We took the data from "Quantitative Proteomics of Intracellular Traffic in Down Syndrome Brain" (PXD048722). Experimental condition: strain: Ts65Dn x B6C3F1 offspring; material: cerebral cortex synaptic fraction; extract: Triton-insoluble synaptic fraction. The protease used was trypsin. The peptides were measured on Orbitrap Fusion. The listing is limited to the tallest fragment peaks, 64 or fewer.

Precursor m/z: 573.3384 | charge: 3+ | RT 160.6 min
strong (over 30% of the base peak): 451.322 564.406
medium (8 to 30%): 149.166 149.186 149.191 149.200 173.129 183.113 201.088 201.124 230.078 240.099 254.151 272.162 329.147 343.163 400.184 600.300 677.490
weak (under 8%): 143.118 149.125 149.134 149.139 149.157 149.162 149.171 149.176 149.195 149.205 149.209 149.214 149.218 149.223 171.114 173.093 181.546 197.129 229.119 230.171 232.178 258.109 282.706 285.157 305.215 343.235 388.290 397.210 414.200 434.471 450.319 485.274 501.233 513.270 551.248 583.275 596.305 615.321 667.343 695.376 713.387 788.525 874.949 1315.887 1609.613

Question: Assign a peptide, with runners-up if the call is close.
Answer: VTAVNDIAEQLLK(tmtpro)
Confidence in the match: 99%

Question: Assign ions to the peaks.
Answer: 143.12 AV-CO internal | 171.11 AV internal | 173.09 TA internal | 173.13 a2 | 183.11 b2-H2O | 201.09 AE internal | 201.12 b2 | 229.12 DI internal | 230.08 ND internal | 240.10 EQ-H2O internal | 254.15 b3-H2O | 258.11 EQ internal | 272.16 b3 | 282.71 y2++ | 285.16 AVN internal | 305.22 tag ion | 329.15 VND internal | 343.16 NDI internal | 400.18 AVND internal | 414.20 NDIA internal | 451.32 y1 | 485.27 b5 | 564.41 y2 | 583.28 b6-NH3 | 600.30 b6 | 677.49 y3 | 695.38 b7-H2O | 713.39 b7 | 788.53 y4-NH3

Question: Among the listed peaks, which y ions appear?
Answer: y1, y2 and y3.